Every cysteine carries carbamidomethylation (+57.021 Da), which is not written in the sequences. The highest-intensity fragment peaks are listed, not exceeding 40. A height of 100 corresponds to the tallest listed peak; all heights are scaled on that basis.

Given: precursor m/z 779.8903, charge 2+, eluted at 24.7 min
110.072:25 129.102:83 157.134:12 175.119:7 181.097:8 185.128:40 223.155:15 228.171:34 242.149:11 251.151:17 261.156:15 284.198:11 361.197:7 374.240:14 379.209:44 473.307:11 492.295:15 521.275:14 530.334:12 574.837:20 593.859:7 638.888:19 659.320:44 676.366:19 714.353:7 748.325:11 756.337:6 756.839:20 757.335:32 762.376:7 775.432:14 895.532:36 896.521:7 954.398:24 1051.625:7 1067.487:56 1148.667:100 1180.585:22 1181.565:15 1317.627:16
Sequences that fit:
* IQHILCTGN(+0.98)LCTK: fairly confident, 90%
Modified residues: deamidation on N9
Theoretical neutral mass: 1557.7643 Da
Taxon: Homo sapiens
Observed mass: 1557.766 Da
Peak assignments:
imm H 110.07
y1-H2O 129.10
b2 242.15
b3-H2O 361.20
b3 379.21
b4 492.30
y4 521.28
y11++ 659.32
y12-H2O++ 714.35
y8 954.40
y9 1067.49
y10 1180.59
y11 1317.63

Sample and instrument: Species: Homo sapiens. Experimental condition: run type: fraction series; strain: Hep3B; material: cells; health: hepatocellular carcinoma; method: Q Exactive, data-dependent LC-MS/MS; fraction: fraction 11. Ions fragmented via HCD.